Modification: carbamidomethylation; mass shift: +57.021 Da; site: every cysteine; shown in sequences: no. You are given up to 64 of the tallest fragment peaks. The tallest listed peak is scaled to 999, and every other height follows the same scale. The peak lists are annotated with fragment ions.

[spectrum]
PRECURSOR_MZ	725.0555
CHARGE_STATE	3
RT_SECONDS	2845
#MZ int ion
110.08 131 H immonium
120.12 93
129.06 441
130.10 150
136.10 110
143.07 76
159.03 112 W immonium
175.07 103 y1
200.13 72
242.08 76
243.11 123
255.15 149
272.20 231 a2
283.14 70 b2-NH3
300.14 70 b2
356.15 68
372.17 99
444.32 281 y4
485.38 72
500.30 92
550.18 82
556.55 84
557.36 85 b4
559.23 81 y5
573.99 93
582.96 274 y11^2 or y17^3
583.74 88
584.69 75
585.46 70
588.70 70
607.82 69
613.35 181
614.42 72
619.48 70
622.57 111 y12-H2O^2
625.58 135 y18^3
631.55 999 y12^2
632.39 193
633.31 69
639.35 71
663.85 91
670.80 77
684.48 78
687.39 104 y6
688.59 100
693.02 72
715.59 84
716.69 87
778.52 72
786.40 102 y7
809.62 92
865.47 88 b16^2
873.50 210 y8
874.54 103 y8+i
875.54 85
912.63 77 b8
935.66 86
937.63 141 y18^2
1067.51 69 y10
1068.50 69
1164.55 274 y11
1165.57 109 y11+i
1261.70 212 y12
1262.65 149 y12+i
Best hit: WLKEGGQLPPGHSVQDGVLR
Match probability: 0.99
Alternatives: none in contention
Calculated monoisotopic mass: 2172.1440 Da
Matched intensity: 53%
Bonds covered: 11 of 19
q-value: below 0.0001
Source protein: Basement membrane-specific heparan sulfate proteoglycan core protein (Hspg2, Q05793)
Observed mass: 2172.145 Da

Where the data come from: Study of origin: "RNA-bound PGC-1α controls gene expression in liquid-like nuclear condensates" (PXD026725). Origin (species): Mus musculus. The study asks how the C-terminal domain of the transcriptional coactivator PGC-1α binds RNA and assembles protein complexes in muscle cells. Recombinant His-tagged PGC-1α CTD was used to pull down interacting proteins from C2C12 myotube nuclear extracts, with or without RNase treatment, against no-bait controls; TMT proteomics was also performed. Digestion: trypsin. Fragments were measured at unit resolution, so match them within 0.5 m/z.